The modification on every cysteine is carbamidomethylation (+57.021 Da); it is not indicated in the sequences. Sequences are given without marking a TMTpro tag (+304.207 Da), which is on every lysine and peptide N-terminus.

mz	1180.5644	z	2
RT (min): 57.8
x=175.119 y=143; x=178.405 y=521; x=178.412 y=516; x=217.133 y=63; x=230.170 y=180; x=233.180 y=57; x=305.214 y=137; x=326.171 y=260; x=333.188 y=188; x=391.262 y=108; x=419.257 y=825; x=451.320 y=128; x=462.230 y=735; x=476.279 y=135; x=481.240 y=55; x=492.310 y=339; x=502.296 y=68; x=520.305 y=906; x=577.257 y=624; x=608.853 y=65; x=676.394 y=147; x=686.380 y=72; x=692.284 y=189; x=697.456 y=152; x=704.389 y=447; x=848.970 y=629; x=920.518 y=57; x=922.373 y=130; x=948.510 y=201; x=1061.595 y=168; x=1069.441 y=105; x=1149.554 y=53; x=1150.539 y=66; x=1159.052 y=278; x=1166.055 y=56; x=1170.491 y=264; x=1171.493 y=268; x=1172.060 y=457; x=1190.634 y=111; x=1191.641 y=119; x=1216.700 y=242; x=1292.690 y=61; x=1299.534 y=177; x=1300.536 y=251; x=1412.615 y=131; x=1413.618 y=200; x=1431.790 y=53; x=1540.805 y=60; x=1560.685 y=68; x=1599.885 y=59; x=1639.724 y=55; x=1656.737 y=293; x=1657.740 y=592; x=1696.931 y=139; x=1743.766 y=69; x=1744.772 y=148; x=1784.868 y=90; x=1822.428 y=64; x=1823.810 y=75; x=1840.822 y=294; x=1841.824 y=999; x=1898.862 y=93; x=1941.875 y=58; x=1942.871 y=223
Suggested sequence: NTPSPFIETFTEDDEASR
Chance of being right: 0.99
Chemical formula: C96[13C]7H155N23[15N]2O38
Monoisotopic mass: 2359.1140 Da
Precursor error: +0.1 ppm
Cleavages seen: 14 of 17
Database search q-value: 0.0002
Taxon: Homo sapiens
Order not shown by the fragments: P5-F6, T11-E12, A16-S17
Assignments:
m/z 175.12: y1
m/z 305.21: intact tag
m/z 333.19: y3
m/z 391.26: a1
m/z 419.26: b1
m/z 462.23: y4
m/z 492.31: a2
m/z 502.30: b2-H2O
m/z 520.31: b2
m/z 577.26: y5
m/z 676.39: a4
m/z 686.38: b4-H2O
m/z 692.28: y6
m/z 704.39: b4
m/z 920.52: a6
m/z 922.37: y8
m/z 948.51: b6
m/z 1061.60: b7
m/z 1069.44: y9
m/z 1170.49: y10
m/z 1171.49: y10 isotope
m/z 1172.06: p-NH3^2+
m/z 1190.63: b8
m/z 1191.64: b8 isotope
m/z 1299.53: y11
m/z 1300.54: y11 isotope
m/z 1412.62: y12
m/z 1413.62: y12 isotope
m/z 1639.72: y14-NH3
m/z 1656.74: y14
m/z 1743.77: y15
m/z 1823.81: y16-NH3
m/z 1840.82: y16
m/z 1941.88: y17

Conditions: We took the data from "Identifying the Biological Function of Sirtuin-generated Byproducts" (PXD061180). Sample source (organism): Homo sapiens. Recorded for this sample: strain: HCT116; material: cell lysate; extract: soluble fraction after 48-58 °C heat gradient; multiplexed treatments: water control, O-acetyl-ADP-ribose, ADP-ribose, nicotinamide, NAD, AMP (1 mM each). enzyme=trypsin. Instrument and fragmentation method: Orbitrap Fusion Lumos, HCD.